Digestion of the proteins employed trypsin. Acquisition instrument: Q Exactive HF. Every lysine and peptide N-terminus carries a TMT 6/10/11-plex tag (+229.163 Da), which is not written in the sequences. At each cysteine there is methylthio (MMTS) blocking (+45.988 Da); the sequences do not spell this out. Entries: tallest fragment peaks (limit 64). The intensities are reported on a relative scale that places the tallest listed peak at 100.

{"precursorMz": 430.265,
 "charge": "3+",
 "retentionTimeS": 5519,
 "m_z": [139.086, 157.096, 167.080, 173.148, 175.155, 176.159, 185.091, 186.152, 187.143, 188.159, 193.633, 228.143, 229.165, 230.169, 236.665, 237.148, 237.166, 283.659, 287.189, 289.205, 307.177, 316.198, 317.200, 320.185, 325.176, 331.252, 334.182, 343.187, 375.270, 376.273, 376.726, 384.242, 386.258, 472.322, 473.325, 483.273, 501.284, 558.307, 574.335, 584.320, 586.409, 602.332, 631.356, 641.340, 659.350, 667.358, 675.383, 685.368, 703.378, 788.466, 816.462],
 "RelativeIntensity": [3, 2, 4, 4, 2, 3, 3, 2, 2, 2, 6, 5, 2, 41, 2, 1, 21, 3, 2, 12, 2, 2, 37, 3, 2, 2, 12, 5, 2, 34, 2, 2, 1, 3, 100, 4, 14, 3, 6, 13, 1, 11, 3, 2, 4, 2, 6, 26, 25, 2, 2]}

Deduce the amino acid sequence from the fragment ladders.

Precursor neutral mass is 1287.773 Da (m/z 430.265, charge state 3+).

y series | from C-terminus | start H2O + H+ (19.018):
y1 376.273: +357.255 = K(+229.16)
y2 473.325: +97.052 = P
y3 586.409: +113.084 = L/I
Final y -> MH+: 702.37 = a gap, not read here

b-ion series, N-terminus onward, starting at 1.007 (a proton):
b1 317.200: +316.193 = S with the terminal +229.16
b3 501.284: +184.084 = possibly P + S
b4 602.332: +101.048 = T
b5 703.378: +101.046 = T
b6 816.462: +113.084 = L/I
Remainder from the last b ion to MH+ minus water: 454.31 = possibly K(+229.16) + P

Result: S(184.084 Da)TTLPK, incomplete where a mass is shown. Leu and Ile weigh the same, so both are written L.

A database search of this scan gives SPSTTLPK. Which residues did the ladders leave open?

184.084 = PS (calculated 184.085)
Peptide mass: 1287.780 Da (calculated).

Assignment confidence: almost certain
Peak assignments:
  376.273 y1 +K
  473.325 y2 +P
  237.166 y2^2
  586.409 y3 +L
  317.200 b1 +S
  501.284 b3 +PS
  602.332 b4 +T
  703.378 b5 +T
  816.462 b6 +L
  483.273 b3-H2O
  584.320 b4-H2O
  685.368 b5-H2O
  289.205 a1
  386.258 a2
  574.335 a4
  675.383 a5
  788.466 a6
  157.096 internal PS-CO
  167.080 internal PS-H2O
  185.091 internal PS
  230.169 whole tag